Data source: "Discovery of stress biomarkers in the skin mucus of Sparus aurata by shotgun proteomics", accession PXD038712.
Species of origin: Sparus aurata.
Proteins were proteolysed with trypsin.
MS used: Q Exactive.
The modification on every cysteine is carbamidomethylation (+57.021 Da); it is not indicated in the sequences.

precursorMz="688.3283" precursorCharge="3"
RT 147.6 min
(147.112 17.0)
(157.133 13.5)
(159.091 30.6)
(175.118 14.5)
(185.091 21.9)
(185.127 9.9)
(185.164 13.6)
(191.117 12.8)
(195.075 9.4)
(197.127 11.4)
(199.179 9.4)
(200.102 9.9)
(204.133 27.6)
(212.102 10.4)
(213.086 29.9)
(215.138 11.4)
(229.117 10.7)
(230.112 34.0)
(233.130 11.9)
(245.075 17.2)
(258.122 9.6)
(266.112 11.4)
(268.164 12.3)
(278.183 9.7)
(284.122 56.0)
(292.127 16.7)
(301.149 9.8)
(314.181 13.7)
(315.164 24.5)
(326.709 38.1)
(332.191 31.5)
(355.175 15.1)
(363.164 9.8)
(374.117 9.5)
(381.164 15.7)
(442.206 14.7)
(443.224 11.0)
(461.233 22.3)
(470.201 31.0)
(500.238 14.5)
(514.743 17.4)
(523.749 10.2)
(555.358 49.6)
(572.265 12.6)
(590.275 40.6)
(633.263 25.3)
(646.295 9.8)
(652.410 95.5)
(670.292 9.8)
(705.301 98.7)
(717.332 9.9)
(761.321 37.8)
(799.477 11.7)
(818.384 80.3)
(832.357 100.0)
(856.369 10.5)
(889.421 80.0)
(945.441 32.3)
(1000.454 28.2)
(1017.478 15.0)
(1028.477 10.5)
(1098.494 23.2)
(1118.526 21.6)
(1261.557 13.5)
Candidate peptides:
#1 DPAWYQALTQALDEEQGK | 99%
Chemical formula: C91H135N23O32
Bonds covered: 16 of 17
Species: Sparus aurata
Observed mass: 2061.963 Da
Matched peaks:
* 832.357 = b7
* 705.301 = y6
* 818.384 = y7
* 889.421 = y8
* 284.122 = b3
* 590.275 = y5
* 761.321 = b6
* 230.112 = TQ internal
* 945.441 = b8
* 332.191 = y3
* 470.201 = b4
* 159.091 = W immonium
* 213.086 = b2
* 1000.454 = y9-NH3
* 204.133 = y2
* 633.263 = b5
* 315.164 = y3-NH3
* 461.233 = y4
* 185.091 = a2
* 1118.526 = y10
* 245.075 = DE internal
* 147.112 = y1
* 292.127 = YQ internal
* 355.175 = PAW internal
* 1017.478 = y9
* 442.206 = a4
* 500.238 = y9-H2O++
* 314.181 = y3-H2O
* 157.133 = AL-CO internal
* 572.265 = y5-H2O
* 197.127 = LT-H2O internal
* 266.112 = b3-H2O
* 215.138 = LT internal
* 443.224 = y4-H2O
* 229.117 = LD internal
* 1028.477 = b9-H2O
* 212.102 = TQ-H2O internal
* 717.332 = PAWYQA internal
* 200.102 = QA internal
* 185.127 = AL internal
* 646.295 = PAWYQ internal
* 363.164 = YQA internal
* 301.149 = TQA internal
* 258.122 = AW internal
* 374.117 = DEE internal
* 195.075 = b2-H2O